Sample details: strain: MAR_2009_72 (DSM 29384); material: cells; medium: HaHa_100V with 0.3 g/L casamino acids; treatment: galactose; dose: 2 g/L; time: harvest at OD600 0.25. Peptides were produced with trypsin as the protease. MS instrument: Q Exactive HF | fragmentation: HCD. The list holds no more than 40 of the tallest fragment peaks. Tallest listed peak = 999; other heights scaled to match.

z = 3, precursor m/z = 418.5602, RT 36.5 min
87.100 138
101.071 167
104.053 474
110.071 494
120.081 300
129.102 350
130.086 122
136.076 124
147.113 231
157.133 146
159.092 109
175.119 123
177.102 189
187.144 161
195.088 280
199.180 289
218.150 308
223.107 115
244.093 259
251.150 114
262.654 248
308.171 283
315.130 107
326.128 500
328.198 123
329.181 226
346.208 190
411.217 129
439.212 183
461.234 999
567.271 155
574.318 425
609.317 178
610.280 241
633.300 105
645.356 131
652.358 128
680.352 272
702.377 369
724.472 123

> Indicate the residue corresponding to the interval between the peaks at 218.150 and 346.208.
It works out to 128.058, which fits glutamine (Q) (residue mass 128.059).

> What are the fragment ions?
| m/z | ion |
|---|---|
| 101.071 | imm(Q) |
| 104.053 | imm(M) |
| 110.071 | imm(H) |
| 129.102 | y1-H2O |
| 130.086 | y1-NH3 |
| 147.113 | y1 |
| 195.088 | int(GH) |
| 218.150 | y2 |
| 244.093 | int(DQ) |
| 251.150 | int(HL) |
| 308.171 | int(GHL) |
| 315.130 | int(DQA) |
| 326.128 | b3 |
| 328.198 | y3-H2O |
| 329.181 | y3-NH3 |
| 346.208 | y3 |
| 411.217 | a4 |
| 439.212 | b4 |
| 461.234 | y4 |
| 574.318 | y5 |
| 609.317 | b6 |
| 645.356 | y6 |
| 652.358 | a7 |
| 680.352 | b7 |
| 702.377 | y7 |

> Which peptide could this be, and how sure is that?
MGHLLGAIDQAK
Confidence: firm, 99%

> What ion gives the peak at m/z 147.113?
You are looking at y1 at m/z 147.113, which corresponds to the last residue (K), charge 1+.

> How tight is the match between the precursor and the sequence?
Since the calculated m/z is 418.5605, the error works out to -0.8 ppm.

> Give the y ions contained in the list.
y1, y2, y3, y4, y5, y6 and y7.

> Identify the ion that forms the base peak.
The signal at m/z 461.234 corresponds to y4, namely the last 4 residues (DQAK), charge 1+.